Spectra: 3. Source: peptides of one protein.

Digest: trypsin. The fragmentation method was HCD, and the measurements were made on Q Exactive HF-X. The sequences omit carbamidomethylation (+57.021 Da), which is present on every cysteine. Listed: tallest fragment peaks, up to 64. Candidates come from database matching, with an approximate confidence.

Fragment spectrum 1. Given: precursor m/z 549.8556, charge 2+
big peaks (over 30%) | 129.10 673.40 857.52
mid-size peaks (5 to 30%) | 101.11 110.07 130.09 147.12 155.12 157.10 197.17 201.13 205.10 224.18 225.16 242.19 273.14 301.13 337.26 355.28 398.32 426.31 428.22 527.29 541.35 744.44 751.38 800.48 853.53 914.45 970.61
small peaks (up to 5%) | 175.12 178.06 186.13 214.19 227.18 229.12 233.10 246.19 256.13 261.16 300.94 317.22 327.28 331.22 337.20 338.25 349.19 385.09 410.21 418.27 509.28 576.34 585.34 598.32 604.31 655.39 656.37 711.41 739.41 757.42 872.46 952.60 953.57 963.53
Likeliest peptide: KLLAPGTTAVK
Match probability: 99%
Fragment annotation:
* 101.11 = a1
* 129.10 = y1-H2O
* 130.09 = y1-NH3
* 147.12 = y1
* 214.19 = a2
* 224.18 = b2-H2O
* 225.16 = b2-NH3
* 227.18 = internal LL
* 242.19 = b2
* 246.19 = y2
* 256.13 = internal PGT
* 317.22 = y3
* 327.28 = a3
* 337.20 = y7++
* 337.26 = b3-H2O
* 338.25 = b3-NH3
* 355.28 = b3
* 398.32 = a4
* 418.27 = y4
* 426.31 = b4
* 428.22 = internal PGTTA
* 527.29 = internal PGTTAV
* 576.34 = y6
* 655.39 = y7-H2O
* 656.37 = y7-NH3
* 673.40 = y7
* 744.44 = y8
* 853.53 = b9
* 857.52 = y9
* 952.60 = b10
* 953.57 = y10-NH3
* 970.61 = y10

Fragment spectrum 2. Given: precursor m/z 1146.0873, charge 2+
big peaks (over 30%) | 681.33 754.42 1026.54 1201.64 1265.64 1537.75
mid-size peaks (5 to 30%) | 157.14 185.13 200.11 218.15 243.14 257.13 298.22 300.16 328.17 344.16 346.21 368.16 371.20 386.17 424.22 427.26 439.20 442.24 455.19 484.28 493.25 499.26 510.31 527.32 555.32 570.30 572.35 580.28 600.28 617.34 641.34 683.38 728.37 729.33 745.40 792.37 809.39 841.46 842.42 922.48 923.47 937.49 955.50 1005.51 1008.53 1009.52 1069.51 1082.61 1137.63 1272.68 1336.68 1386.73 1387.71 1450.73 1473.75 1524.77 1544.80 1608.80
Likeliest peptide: AILEGAQASNAPVM(+15.99)IQTSM(+15.99)GAAK
Match probability: 99%
Fragment annotation:
* 157.14 = a2
* 185.13 = b2
* 200.11 = internal AQ
* 218.15 = y2
* 243.14 = internal LE
* 257.13 = internal GAQ
* 298.22 = b3
* 300.16 = internal LEG
* 328.17 = internal GAQA
* 346.21 = y4
* 371.20 = internal LEGA
* 386.17 = internal EGAQ
* 427.26 = b4
* 484.28 = b5
* 493.25 = y5
* 527.32 = a6
* 555.32 = b6
* 580.28 = y6
* 617.34 = y7-CH4SO
* 681.33 = y7
* 683.38 = b7
* 745.40 = y8-CH4SO
* 754.42 = b8
* 792.37 = y8-NH3
* 809.39 = y8
* 841.46 = b9
* 922.48 = y9
* 937.49 = b10-H2O
* 955.50 = b10
* 1008.53 = b11-H2O
* 1009.52 = b11-NH3
* 1026.54 = b11
* 1069.51 = y10
* 1201.64 = y12-CH4SO
* 1265.64 = y12
* 1272.68 = y13-CH4SO
* 1336.68 = y13
* 1386.73 = y14-CH4SO
* 1450.73 = y14
* 1473.75 = y15-CH4SO
* 1537.75 = y15
* 1544.80 = y16-CH4SO
* 1608.80 = y16

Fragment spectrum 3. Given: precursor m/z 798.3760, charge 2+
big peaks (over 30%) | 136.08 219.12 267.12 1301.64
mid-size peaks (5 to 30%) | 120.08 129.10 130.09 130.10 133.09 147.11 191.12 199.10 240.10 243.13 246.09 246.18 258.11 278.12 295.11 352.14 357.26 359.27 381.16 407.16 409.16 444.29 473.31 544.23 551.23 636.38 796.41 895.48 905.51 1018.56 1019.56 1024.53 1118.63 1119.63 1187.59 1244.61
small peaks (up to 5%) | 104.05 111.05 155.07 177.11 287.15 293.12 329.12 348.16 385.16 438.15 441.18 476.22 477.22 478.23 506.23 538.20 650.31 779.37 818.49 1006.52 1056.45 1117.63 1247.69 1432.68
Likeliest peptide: YMGGYEVCYNLVK
Match probability: 99%
Fragment annotation:
* 104.05 = imm(M)
* 129.10 = y1-H2O
* 130.09 = y1-NH3
* 136.08 = imm(Y)
* 147.11 = y1
* 246.09 = internal MGG
* 246.18 = y2
* 267.12 = a2
* 278.12 = internal YN
* 293.12 = internal YE
* 295.11 = b2
* 352.14 = b3
* 359.27 = y3
* 381.16 = a4
* 407.16 = internal GGYE
* 409.16 = b4
* 438.15 = internal CYN
* 473.31 = y4
* 551.23 = internal CYNL
* 636.38 = y5
* 796.41 = y6
* 895.48 = y7
* 1006.52 = y8-H2O
* 1024.53 = y8
* 1187.59 = y9
* 1244.61 = y10
* 1301.64 = y11
* 1432.68 = y12

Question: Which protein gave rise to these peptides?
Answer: Class II fructose-bisphosphate aldolase (RAK27_14945, A0AAW9KCY8, Carnobacterium maltaromaticum).

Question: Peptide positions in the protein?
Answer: AILEGAQASNAPVMIQTSMGAAK (33-55), YMGGYEVCYNLVK (56-68), KLLAPGTTAVK (262-272).

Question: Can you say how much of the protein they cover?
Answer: They cover 47 of 288 residues (16%).